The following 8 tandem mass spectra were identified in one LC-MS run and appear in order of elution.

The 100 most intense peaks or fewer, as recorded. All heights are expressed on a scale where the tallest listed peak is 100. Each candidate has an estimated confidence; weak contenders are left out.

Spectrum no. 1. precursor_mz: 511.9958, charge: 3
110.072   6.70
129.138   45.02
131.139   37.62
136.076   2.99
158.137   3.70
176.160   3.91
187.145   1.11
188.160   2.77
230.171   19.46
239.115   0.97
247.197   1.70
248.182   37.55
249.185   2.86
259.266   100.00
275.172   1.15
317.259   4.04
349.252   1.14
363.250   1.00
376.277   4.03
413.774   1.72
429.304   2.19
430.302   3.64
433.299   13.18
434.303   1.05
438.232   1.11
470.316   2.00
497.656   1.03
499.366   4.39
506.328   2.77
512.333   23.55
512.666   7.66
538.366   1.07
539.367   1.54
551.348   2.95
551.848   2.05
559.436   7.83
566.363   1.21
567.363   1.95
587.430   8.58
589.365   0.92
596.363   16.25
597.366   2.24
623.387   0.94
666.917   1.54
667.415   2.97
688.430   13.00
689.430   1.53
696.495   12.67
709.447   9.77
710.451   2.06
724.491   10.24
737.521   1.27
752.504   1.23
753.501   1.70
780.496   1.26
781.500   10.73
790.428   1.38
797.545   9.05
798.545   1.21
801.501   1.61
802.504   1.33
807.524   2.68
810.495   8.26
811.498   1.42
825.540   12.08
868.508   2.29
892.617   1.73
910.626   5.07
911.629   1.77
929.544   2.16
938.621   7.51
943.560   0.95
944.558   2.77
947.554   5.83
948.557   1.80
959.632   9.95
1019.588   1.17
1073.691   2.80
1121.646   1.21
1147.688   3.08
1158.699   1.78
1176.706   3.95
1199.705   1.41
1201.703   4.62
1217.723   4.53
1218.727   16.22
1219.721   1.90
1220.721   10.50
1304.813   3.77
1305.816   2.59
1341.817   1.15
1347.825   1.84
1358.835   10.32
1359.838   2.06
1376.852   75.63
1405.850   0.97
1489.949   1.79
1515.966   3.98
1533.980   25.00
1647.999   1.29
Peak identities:
110.072 → H immonium
129.138 → tag reporter
131.139 → tag reporter
136.076 → Y immonium
230.171 → tag ion
376.277 → y1
433.299 → y2
434.303 → y2 isotope
551.348 → b5++
551.848 → b5++ isotope
559.436 → a1
587.430 → b1
596.363 → y3
597.366 → y3 isotope
696.495 → a2
709.447 → y4
710.451 → y4 isotope
724.491 → b2
797.545 → a3
798.545 → a3 isotope
807.524 → b3-H2O
810.495 → y5
811.498 → y5 isotope
825.540 → b3
910.626 → a4
911.629 → a4 isotope
929.544 → y6-H2O
938.621 → b4
947.554 → y6
948.557 → y6 isotope
1158.699 → b6
1533.980 → p
ID: (tmt)-K(tmt)HTLYGK(tmt)
P(correct): 0.99

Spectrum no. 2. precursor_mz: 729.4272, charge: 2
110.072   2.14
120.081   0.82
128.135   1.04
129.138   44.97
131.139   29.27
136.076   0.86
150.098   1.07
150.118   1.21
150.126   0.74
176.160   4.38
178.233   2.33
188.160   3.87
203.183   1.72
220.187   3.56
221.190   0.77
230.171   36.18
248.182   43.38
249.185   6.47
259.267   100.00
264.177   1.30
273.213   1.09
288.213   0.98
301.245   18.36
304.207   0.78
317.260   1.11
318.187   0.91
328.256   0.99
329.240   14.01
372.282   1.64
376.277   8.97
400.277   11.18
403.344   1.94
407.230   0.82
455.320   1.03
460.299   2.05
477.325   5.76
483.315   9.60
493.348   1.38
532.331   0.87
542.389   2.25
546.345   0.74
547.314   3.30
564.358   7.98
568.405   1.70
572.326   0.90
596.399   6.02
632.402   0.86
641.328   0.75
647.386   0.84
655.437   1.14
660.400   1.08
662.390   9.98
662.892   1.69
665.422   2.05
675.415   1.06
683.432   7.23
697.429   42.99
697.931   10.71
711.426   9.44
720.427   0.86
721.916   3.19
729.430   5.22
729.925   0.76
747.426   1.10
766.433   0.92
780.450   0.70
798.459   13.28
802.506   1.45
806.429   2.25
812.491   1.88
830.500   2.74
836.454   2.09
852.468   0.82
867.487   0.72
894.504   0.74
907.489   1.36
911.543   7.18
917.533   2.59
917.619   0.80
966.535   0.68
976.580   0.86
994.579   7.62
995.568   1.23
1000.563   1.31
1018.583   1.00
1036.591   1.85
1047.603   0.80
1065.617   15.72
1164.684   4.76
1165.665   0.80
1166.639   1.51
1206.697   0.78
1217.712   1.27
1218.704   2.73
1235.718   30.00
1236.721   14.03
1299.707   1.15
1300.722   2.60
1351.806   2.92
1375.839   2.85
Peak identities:
120.081 → F immonium
128.135 → tag reporter
129.138 → tag reporter
131.139 → tag reporter
230.171 → tag ion
301.245 → a1
329.240 → b1
372.282 → a2
376.277 → y1
400.277 → b2
460.299 → y2-NH3
477.325 → y2
483.315 → b3-CH4SO
546.345 → y3-H2O
547.314 → b3
564.358 → y3
596.399 → b4-CH4SO
632.402 → a4
660.400 → b4
683.432 → b5-CH4SO
697.429 → p-CH4SO++
697.931 → p-CH4SO++ isotope
711.426 → y4
720.427 → p-H2O++
729.430 → p++
747.426 → b5
780.450 → y5-H2O
798.459 → y5
830.500 → b6-CH4SO
894.504 → b6
911.543 → y6
917.533 → b7-CH4SO
994.579 → y7-CH4SO
1018.583 → b8-CH4SO
1065.617 → y8-CH4SO
ID: (tmt)-VAM(ox)LSFSTK(tmt)
P(correct): 0.99

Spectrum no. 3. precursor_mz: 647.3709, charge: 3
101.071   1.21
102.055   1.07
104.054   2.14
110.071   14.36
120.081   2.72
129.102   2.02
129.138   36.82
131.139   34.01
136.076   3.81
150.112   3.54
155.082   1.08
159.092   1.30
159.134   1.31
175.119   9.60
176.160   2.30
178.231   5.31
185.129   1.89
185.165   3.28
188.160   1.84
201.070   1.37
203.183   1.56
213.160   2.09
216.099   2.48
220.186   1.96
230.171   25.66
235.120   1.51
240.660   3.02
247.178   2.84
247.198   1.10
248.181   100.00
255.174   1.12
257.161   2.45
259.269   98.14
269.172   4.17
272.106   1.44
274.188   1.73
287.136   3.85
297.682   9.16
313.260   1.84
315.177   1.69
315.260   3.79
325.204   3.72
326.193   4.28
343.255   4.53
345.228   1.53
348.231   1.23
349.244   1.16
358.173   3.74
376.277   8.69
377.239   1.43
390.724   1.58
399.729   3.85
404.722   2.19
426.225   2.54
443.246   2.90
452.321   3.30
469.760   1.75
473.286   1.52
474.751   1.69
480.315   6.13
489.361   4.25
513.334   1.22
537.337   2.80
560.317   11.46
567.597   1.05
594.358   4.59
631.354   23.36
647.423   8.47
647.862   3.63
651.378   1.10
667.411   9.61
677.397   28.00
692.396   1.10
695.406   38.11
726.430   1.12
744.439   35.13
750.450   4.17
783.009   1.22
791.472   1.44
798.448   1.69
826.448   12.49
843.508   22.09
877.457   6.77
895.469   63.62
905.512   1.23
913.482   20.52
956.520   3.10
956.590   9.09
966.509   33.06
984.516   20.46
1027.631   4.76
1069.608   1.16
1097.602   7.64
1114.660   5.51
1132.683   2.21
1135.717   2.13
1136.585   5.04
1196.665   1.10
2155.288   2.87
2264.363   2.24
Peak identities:
101.071 → Q immonium
104.054 → M immonium
110.071 → H immonium
129.138 → tag reporter
131.139 → tag reporter
175.119 → y1
185.129 → internal AL
185.165 → internal LV-CO
213.160 → internal LV
216.099 → internal SQ
230.171 → tag ion
240.660 → b2++
257.161 → y2-NH3
269.172 → b3++
274.188 → y2
287.136 → internal ASQ
297.682 → b4++
315.260 → a1
343.255 → b1
345.228 → y3
358.173 → internal ASQA
404.722 → b6-H2O++
452.321 → a2
473.286 → y4
480.315 → b2
537.337 → b3
560.317 → y5
594.358 → b4
631.354 → y6
667.411 → a5
677.397 → b5-H2O
695.406 → b5
726.430 → y7-H2O
744.439 → y7
798.448 → b14++
826.448 → b6
843.508 → y8
895.469 → b7-H2O
913.482 → b7
956.520 → a8
956.590 → y9
966.509 → b8-H2O
984.516 → b8
1027.631 → y10
1069.608 → a9
1097.602 → b9
1114.660 → y11
1196.665 → b10
ID: (tmt)-LHGGTMSALVIASQAVR
P(correct): 0.99

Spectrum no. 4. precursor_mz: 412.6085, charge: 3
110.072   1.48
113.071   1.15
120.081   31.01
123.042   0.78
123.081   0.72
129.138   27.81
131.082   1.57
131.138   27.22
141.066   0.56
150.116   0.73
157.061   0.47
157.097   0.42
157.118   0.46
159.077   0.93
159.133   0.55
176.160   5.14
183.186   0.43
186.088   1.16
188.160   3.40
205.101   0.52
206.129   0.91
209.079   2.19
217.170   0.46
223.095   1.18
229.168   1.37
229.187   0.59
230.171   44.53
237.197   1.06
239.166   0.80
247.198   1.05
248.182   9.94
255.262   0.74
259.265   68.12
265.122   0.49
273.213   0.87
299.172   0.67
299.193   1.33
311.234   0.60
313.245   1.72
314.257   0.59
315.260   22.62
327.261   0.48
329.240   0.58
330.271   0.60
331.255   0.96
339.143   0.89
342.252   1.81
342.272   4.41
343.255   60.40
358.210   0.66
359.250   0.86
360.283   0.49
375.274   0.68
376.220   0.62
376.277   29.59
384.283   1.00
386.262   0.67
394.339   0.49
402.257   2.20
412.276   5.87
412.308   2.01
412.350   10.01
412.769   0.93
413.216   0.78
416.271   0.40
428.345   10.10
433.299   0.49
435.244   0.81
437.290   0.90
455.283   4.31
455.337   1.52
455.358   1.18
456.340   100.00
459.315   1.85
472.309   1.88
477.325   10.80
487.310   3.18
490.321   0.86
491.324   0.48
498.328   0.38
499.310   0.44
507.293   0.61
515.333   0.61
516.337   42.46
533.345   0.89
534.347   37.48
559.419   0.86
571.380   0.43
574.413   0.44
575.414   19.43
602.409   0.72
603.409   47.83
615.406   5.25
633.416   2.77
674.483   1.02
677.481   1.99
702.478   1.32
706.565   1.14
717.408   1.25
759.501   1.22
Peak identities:
120.081 → F immonium
129.138 → tag reporter
131.082 → internal GT-CO
131.138 → tag reporter
141.066 → internal GT-H2O
157.097 → internal VG
159.077 → internal GT
230.171 → tag ion
239.166 → y2++
315.260 → a1
343.255 → b1
359.250 → y1-NH3
376.277 → y1
428.345 → a2
456.340 → b2
459.315 → y2-H2O
477.325 → y2
516.337 → y3-H2O
534.347 → y3
575.414 → a3
603.409 → b3
615.406 → y4-H2O
633.416 → y4
674.483 → a4
702.478 → b4
759.501 → b5
ID: (tmt)-ILFVGTK(tmt)
P(correct): 0.99

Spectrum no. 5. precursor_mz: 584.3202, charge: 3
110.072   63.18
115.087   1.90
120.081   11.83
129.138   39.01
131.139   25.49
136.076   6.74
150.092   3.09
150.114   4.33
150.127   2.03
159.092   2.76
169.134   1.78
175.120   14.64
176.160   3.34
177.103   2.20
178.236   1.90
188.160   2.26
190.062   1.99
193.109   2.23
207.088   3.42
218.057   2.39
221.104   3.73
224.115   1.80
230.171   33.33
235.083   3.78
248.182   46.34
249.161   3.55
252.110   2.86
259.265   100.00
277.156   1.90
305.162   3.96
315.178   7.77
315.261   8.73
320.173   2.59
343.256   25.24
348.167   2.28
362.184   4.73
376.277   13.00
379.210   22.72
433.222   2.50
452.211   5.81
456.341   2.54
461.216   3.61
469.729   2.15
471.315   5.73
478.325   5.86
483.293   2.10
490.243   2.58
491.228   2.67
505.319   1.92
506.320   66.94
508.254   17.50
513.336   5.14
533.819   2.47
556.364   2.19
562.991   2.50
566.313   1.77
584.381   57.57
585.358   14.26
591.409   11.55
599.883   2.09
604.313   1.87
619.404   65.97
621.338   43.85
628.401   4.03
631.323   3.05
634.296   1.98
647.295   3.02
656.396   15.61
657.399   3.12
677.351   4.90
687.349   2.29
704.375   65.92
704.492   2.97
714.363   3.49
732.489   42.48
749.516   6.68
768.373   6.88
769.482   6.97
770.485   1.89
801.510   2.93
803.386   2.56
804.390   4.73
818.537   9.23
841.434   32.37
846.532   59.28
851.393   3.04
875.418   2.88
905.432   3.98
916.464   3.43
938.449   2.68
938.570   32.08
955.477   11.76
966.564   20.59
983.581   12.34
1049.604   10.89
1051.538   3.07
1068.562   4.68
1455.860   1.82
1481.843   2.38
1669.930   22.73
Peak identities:
110.072 → H immonium
120.081 → F immonium
129.138 → tag reporter
131.139 → tag reporter
136.076 → Y immonium
175.120 → y1
224.115 → internal NH-CO
230.171 → tag ion
249.161 → internal YI-CO
252.110 → internal NH
277.156 → internal YI
305.162 → y2-NH3
315.261 → a1
343.256 → b1
362.184 → y3-NH3
379.210 → y3
478.325 → a2
483.293 → b6-H2O++
490.243 → y4-H2O
491.228 → y4-NH3
506.320 → b2
508.254 → y4
562.991 → p-CH4SO+++
591.409 → a3
604.313 → y5-NH3
619.404 → b3
621.338 → y5
704.375 → y6-CH4SO
704.492 → a4
732.489 → b4
768.373 → y6
818.537 → a5
841.434 → y7-CH4SO
846.532 → b5
905.432 → y7
955.477 → y8-CH4SO
966.564 → b6-NH3
1068.562 → y9-CH4SO
ID: (tmt)-LYILNHM(ox)LEGFR
P(correct): 0.99

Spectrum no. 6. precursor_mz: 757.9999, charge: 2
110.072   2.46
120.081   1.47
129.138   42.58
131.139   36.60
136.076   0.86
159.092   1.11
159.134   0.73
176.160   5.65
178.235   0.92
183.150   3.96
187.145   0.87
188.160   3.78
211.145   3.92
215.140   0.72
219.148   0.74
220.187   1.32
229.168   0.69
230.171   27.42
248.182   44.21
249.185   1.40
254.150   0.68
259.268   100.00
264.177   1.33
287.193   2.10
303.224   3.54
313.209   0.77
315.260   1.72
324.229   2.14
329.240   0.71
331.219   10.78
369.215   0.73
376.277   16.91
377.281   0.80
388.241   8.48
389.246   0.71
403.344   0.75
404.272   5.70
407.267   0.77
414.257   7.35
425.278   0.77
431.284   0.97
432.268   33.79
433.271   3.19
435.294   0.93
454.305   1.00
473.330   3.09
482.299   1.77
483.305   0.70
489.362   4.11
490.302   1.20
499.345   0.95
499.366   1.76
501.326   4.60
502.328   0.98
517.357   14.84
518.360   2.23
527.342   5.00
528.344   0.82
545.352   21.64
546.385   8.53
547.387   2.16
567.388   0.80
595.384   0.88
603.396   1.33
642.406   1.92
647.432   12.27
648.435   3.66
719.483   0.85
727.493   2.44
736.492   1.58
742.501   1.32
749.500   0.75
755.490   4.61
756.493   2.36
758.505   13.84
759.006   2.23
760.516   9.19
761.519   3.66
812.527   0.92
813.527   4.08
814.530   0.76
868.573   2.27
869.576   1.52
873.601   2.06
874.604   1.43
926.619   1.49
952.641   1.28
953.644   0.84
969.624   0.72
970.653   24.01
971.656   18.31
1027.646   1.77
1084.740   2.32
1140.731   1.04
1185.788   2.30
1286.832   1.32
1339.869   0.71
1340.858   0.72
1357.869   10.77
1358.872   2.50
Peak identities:
129.138 → tag reporter
131.139 → tag reporter
183.150 → internal IP-CO
187.145 → internal TI-CO
211.145 → internal IP
215.140 → internal TI
230.171 → tag ion
303.224 → a1
324.229 → internal IPI
331.219 → b1
376.277 → y1
377.281 → y1 isotope
404.272 → a2
414.257 → b2-H2O
425.278 → internal TIPI
432.268 → b2
433.271 → b2 isotope
482.299 → internal PILTG
483.305 → internal PILTG isotope
489.362 → y2
517.357 → a3
518.360 → a3 isotope
527.342 → b3-H2O
528.344 → b3-H2O isotope
545.352 → b3
546.385 → y3
547.387 → y3 isotope
595.384 → internal PILTGI
642.406 → b4
647.432 → y4
648.435 → y4 isotope
727.493 → a5
742.501 → y5-H2O
755.490 → b5
756.493 → b5 isotope
760.516 → y5
761.519 → y5 isotope
868.573 → b6
869.576 → b6 isotope
873.601 → y6
874.604 → y6 isotope
952.641 → y7-H2O
953.644 → y7-H2O isotope
969.624 → b7
970.653 → y7
971.656 → y7 isotope
ID: (tmt)-TTIPILTGIK(tmt)
P(correct): 0.99

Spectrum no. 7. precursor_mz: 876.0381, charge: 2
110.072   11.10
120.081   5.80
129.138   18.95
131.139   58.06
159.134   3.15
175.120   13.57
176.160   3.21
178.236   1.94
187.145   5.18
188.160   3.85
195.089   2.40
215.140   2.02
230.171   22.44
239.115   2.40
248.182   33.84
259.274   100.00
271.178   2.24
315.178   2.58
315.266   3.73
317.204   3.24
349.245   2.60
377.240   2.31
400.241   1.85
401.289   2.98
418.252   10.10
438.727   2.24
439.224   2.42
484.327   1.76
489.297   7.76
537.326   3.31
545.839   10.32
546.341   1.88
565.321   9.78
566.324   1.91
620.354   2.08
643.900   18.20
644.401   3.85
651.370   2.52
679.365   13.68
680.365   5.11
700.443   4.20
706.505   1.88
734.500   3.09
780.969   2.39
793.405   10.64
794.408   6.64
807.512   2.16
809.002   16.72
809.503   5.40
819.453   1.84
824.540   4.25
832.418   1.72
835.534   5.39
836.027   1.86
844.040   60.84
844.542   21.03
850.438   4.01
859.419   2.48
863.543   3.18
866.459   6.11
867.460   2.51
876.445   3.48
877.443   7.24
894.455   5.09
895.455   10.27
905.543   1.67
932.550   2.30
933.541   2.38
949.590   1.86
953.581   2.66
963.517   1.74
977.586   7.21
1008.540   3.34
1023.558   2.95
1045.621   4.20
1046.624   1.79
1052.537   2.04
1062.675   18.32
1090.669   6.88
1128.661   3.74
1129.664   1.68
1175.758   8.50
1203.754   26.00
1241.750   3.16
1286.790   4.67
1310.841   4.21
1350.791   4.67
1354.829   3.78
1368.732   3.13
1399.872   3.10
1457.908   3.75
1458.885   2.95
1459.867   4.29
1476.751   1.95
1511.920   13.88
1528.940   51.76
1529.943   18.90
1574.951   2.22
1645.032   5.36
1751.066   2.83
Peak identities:
120.081 → F immonium
129.138 → tag reporter
131.139 → tag reporter
175.120 → y1
230.171 → tag ion
271.178 → y2-NH3
349.245 → a1
377.240 → b1
401.289 → y3
484.327 → y4-CH4SO
537.326 → b5-NH3++
545.839 → b5++
546.341 → b5++ isotope
706.505 → a2
734.500 → b2
824.540 → y7-CH4SO
844.040 → p-CH4SO++
844.542 → p-CH4SO++ isotope
863.543 → b3
949.590 → a4
953.581 → y8-CH4SO
977.586 → b4
1062.675 → a5
1090.669 → b5
1175.758 → a6
1203.754 → b6
1286.790 → b7-CH4SO
1310.841 → y9-CH4SO
1350.791 → b7
1399.872 → b8-CH4SO
1751.066 → p
ID: (tmt)-FK(tmt)ENLLM(ox)LIR
P(correct): 0.90

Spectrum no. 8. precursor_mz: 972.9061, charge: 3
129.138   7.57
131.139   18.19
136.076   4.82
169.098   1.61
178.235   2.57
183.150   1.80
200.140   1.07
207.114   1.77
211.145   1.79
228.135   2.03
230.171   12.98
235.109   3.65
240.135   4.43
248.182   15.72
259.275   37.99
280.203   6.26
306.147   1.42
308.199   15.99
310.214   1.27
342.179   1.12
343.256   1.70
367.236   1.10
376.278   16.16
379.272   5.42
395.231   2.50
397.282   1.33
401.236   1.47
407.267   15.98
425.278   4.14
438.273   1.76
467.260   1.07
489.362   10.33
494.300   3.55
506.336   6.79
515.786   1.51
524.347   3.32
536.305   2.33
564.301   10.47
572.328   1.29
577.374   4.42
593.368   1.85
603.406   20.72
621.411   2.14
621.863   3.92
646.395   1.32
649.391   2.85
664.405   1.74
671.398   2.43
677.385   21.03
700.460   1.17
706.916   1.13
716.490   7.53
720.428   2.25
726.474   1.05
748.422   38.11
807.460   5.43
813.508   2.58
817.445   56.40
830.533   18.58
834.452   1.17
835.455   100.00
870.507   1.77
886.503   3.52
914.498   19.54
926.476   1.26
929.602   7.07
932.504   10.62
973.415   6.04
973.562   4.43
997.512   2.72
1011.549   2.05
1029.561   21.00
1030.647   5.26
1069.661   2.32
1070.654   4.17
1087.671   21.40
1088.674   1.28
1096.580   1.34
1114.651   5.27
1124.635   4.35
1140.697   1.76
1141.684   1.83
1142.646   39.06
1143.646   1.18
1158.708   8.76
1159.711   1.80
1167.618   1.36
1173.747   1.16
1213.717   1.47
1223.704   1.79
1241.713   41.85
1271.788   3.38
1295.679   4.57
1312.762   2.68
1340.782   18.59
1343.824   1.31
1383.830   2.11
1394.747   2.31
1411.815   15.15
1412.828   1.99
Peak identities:
129.138 → tag reporter
131.139 → tag reporter
136.076 → Y immonium
183.150 → internal PL-CO
200.140 → internal NI-CO
207.114 → internal AY-CO
211.145 → internal PL
228.135 → internal NI
230.171 → tag ion
235.109 → internal AY
306.147 → internal AYA
308.199 → internal PPL
310.214 → internal PLV
342.179 → internal NIN
376.278 → y1
395.231 → internal SPPL
401.236 → b2
407.267 → internal PPLV
489.362 → y2
506.336 → internal PPLVV
536.305 → a3
564.301 → b3
577.374 → internal PPLVVA
603.406 → y3
649.391 → a4
677.385 → b4
716.490 → y4
720.428 → a5
748.422 → b5
807.460 → a6
813.508 → y5-NH3
817.445 → b6-H2O
830.533 → y5
835.455 → b6
914.498 → b7-H2O
929.602 → y6
932.504 → b7
1011.549 → b8-H2O
1029.561 → b8
1030.647 → y7
1069.661 → y8-H2O
1070.654 → y8-NH3
1087.671 → y8
1088.674 → y8 isotope
1114.651 → a9
1124.635 → b9-H2O
1140.697 → y9-H2O
1141.684 → y9-NH3
1142.646 → b9
1143.646 → b9 isotope
1158.708 → y9
1159.711 → y9 isotope
1213.717 → a10
1223.704 → b10-H2O
1241.713 → b10
1271.788 → y10
1340.782 → b11
1383.830 → a12
1411.815 → b12
1412.828 → b12 isotope
ID: (tmt)-GNYLASPPLVVAYALAGTVNINLK(tmt)
P(correct): 0.99

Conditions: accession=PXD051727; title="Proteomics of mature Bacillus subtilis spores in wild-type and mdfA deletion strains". Sampled organism(s): Bacillus subtilis PY79. Recorded for this sample: strain: PY79; material: mature spores; extract: high pH reversed-phase peptide fraction; fraction: 8. The digest was prepared with trypsin. Instrument = Orbitrap Fusion.